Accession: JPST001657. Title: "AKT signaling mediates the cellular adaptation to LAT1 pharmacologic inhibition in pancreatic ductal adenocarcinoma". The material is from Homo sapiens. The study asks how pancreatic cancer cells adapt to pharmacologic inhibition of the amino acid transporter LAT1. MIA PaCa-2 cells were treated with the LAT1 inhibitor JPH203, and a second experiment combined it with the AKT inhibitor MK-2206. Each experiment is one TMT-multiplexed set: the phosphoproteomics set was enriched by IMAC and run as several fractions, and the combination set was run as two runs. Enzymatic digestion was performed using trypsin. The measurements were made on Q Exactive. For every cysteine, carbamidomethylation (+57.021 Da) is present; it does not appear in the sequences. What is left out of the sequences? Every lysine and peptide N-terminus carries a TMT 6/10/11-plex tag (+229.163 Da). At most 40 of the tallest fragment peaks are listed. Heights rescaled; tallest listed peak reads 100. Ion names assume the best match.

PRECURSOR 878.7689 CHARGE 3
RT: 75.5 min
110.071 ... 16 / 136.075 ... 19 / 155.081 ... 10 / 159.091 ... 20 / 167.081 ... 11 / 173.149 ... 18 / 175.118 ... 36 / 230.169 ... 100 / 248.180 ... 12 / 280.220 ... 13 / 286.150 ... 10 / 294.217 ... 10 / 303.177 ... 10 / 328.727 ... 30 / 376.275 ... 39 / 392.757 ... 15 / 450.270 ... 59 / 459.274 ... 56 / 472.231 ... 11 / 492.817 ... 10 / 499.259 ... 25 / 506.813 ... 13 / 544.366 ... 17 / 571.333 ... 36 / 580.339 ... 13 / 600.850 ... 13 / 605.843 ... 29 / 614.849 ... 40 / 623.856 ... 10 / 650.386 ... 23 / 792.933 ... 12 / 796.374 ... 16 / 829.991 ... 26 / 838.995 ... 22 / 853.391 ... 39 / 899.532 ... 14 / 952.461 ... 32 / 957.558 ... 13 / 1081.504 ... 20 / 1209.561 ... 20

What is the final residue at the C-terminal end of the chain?
R, arginine.

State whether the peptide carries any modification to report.
Yes. Modification(s): phosphorylation on S2.

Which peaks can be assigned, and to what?
175.118 [y1 +R], 303.177 [y2 +Q], 796.374 [y6], 853.391 [y7 +G], 952.461 [y8 +V], 1081.504 [y9 +E], 1209.561 [y10 +Q], 294.217 [b1^2+ +K], 499.259 [b4^2+ +S[+79.9663]QD], 286.150 [y2-NH3], 472.231 [y3-NH3], 328.727 [b2-H3PO4^2+], 392.757 [b3-H3PO4^2+], 899.532 [b4-H3PO4], 450.270 [b4-H3PO4^2+], 506.813 [b5-H3PO4^2+], 571.333 [b6-H3PO4^2+], 614.849 [b7-H3PO4^2+], 792.933 [b10-H3PO4^2+], 136.075 [imm(Y)], 159.091 [imm(W)], 230.169 [cleaved tag]

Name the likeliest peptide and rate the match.
KS[+79.9663]QDLESVQEVGGSYWQR
Certainty: 99%
Other contenders: nothing close

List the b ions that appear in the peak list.
b1 and b4.

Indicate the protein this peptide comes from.
HEAT repeat-containing protein 1 (HEATR1, Q9H583), residues 1189 to 1206.